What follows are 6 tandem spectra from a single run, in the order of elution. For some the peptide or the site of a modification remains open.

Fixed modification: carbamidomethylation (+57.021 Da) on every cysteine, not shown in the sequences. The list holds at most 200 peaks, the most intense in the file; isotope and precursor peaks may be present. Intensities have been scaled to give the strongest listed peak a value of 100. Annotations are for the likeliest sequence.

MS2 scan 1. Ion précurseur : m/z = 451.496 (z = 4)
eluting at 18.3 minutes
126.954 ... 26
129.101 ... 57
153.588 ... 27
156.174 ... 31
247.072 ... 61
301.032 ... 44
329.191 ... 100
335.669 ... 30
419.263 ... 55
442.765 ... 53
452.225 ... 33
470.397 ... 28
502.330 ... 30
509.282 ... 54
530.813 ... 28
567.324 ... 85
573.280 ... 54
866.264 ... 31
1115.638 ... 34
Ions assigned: 329.191 is y3, 567.324 is b11++, 573.280 is y5, 509.282 is y5-CH4SO, 1115.638 is b11-H2O, 335.669 is y6++
Call: RPKPSKPGDVAPPM(ox)PGR
Estimated confidence: low

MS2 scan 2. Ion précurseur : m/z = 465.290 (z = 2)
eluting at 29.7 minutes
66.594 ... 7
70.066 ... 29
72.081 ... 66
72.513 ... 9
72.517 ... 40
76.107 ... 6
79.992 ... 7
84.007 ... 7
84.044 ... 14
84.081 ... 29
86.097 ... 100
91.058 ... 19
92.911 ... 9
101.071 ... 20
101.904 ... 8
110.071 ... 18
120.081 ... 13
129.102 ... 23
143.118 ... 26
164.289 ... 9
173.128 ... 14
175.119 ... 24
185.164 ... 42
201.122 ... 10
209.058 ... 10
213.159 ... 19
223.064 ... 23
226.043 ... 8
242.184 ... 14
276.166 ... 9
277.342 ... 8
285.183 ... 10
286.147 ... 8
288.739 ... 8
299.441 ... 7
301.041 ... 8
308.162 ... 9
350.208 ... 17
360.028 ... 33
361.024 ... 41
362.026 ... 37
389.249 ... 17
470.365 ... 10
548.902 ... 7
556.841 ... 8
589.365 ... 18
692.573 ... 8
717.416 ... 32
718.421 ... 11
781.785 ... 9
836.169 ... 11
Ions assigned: 86.097 is Imm-L/I, 72.081 is Imm-V, 185.164 is a2, 717.416 is y6, 175.119 is y1, 101.071 is Imm-Q, 213.159 is b2, 589.365 is y5, 350.208 is y6-H2O++, 389.249 is y3, 84.044 is Imm-Q-NH3, 718.421 is y6 iso1, 276.166 is y2
Call: VLQTVITR
Estimated confidence: very high
Taxon: Nitrospira moscoviensis

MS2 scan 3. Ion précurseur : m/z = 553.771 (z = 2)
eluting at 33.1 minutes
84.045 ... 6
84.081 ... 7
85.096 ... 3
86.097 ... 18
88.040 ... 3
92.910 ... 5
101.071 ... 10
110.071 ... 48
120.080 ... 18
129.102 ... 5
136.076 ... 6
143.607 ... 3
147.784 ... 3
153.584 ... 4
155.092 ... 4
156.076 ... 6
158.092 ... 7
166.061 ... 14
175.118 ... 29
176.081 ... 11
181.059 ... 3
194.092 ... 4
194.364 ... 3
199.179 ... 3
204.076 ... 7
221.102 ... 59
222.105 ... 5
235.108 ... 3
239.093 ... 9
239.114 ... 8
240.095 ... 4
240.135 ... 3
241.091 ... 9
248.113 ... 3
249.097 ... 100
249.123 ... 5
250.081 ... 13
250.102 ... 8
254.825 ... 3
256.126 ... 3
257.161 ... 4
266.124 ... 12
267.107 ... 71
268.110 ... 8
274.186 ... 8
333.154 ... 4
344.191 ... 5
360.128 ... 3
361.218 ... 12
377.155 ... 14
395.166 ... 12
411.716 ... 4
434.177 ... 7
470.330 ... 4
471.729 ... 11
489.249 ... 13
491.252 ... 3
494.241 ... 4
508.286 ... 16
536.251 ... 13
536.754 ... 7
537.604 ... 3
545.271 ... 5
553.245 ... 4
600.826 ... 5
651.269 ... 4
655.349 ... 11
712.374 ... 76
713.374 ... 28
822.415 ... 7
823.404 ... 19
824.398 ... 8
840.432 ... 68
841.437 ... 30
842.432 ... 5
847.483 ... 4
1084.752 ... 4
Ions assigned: 249.097 is b2-H2O, 712.374 is y6, 267.107 is b2, 840.432 is y7, 110.071 is Imm-H, 841.437 is y7 iso1, 175.118 is y1, 713.374 is y6 iso1, 823.404 is y7-NH3, 120.080 is Imm-F, 508.286 is y4, 377.155 is b3-H2O, 489.249 is y8++, 395.166 is b3, 361.218 is y3, 266.124 is int(HQ), 655.349 is y5, 101.071 is Imm-Q, 250.102 is b2-H2O iso1, 239.114 is a2, 268.110 is b2 iso1, 274.186 is y2, 434.177 is b4-H2O, 822.415 is y7-H2O, 158.092 is y1-NH3, 84.045 is Imm-E-H2O, 344.191 is y3-NH3, 411.716 is y7-H2O++, 333.154 is int(QGF), 257.161 is y2-NH3, 235.108 is int(FS)
Call: EHQGFFSVR
Estimated confidence: very high
Taxon: Nitrospira moscoviensis

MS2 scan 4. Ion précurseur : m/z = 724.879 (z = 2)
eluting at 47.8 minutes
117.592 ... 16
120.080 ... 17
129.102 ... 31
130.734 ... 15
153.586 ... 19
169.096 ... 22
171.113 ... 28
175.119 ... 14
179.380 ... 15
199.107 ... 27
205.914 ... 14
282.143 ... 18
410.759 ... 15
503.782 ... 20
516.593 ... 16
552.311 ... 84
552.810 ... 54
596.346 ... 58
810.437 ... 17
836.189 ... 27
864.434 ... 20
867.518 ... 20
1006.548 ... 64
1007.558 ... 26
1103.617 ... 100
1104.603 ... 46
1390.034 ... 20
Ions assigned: 1103.617 is y11, 552.311 is y11++, 1006.548 is y10, 596.346 is y6, 552.810 is y11++ iso1, 171.113 is a2, 199.107 is b2, 1007.558 is y10 iso1, 169.096 is int(PA), 503.782 is y10++, 282.143 is b3-CH4SO, 175.119 is y1
Call: TPM(ox)PPAELPPVAGR
Estimated confidence: high
Taxon: Nitrospira moscoviensis

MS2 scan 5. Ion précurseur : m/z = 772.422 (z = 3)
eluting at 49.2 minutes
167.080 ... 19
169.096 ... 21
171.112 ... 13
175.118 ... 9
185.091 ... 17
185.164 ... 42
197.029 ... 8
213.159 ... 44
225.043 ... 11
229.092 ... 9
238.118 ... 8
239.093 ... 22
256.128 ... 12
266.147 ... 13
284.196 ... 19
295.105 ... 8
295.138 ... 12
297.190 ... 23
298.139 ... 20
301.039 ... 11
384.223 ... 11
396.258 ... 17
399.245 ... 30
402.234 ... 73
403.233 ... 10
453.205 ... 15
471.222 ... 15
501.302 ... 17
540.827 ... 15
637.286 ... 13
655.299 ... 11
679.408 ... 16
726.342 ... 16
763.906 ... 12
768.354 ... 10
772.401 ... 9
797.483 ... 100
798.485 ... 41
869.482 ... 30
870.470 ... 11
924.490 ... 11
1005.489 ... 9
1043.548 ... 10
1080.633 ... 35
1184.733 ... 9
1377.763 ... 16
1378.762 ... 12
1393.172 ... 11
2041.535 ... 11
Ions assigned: 797.483 is y8, 402.234 is y4, 213.159 is b2, 185.164 is a2, 798.485 is y8 iso1, 1080.633 is y11, 399.245 is y8++, 297.190 is int(PAK), 169.096 is int(AP), 298.139 is int(PAE), 284.196 is b3, 167.080 is int(PS-H2O), 501.302 is y5, 185.091 is int(PS), 396.258 is int(VPAK), 1377.763 is y14, 540.827 is y11++, 171.112 is int(VA), 256.128 is int(APS), 1378.762 is y14 iso1, 924.490 is y20++, 384.223 is y4-H2O, 1043.548 is y23-NH3++, 403.233 is y4 iso1, 238.118 is int(APS-H2O)
Call: LVAPSPGGTSAPAEPSVPAKVPSAK
Estimated confidence: high
Taxon: Nitrospira moscoviensis

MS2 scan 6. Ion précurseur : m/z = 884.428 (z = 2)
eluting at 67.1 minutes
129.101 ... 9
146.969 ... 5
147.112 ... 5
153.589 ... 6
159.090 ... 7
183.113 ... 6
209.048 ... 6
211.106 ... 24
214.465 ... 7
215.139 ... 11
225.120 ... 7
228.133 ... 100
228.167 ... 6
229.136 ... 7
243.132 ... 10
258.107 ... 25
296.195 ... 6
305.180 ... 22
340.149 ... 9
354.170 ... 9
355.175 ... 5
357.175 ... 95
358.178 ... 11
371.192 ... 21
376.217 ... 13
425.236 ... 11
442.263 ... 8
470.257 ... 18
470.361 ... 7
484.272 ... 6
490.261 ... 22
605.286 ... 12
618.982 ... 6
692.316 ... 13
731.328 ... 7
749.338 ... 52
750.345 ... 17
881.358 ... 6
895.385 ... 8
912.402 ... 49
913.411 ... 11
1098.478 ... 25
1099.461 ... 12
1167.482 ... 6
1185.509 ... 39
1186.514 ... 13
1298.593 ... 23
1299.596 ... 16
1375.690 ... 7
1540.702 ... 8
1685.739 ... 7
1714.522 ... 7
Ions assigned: 228.133 is b2, 357.175 is b3, 749.338 is y8, 912.402 is y9, 1185.509 is y11, 1098.478 is y10, 258.107 is int(QE), 211.106 is b2-NH3, 1298.593 is y12, 490.261 is y5, 305.180 is y3, 371.192 is int(QEI), 470.257 is b4, 750.345 is y8 iso1, 1299.596 is y12 iso1, 1186.514 is y11 iso1, 692.316 is y7, 376.217 is y4, 605.286 is y6, 215.139 is int(EI-CO), 358.178 is b3 iso1, 913.411 is y9 iso1, 243.132 is int(EI), 129.101 is y1-H2O, 340.149 is b3-NH3, 442.263 is a4, 229.136 is b2 iso1, 731.328 is y8-H2O, 225.120 is int(EI-H2O), 159.090 is Imm-W, 484.272 is int(QEIL), 147.112 is y1
Call: VQEILSWYGSDNAGTK
Estimated confidence: very high
Taxon: Nitrospira moscoviensis

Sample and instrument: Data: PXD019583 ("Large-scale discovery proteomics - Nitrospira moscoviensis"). The sample was obtained from Nitrospira moscoviensis. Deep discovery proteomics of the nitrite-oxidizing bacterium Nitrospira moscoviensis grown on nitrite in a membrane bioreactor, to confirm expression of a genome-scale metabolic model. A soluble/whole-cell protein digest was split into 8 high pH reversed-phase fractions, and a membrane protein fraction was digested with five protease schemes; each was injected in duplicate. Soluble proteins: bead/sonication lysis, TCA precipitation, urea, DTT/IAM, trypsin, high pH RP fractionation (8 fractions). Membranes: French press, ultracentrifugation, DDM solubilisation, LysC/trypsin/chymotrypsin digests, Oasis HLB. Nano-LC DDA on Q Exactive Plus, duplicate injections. Sample details: run type: fraction series; strain: M-1; genome: NZ_CP011801.1; material: cells; medium: NOB mineral salts medium with nitrite; setting: membrane bioreactor, steady state; extract: soluble protein fraction, high pH reversed-phase fractionated; fraction: high pH fraction 5. Protease used: trypsin.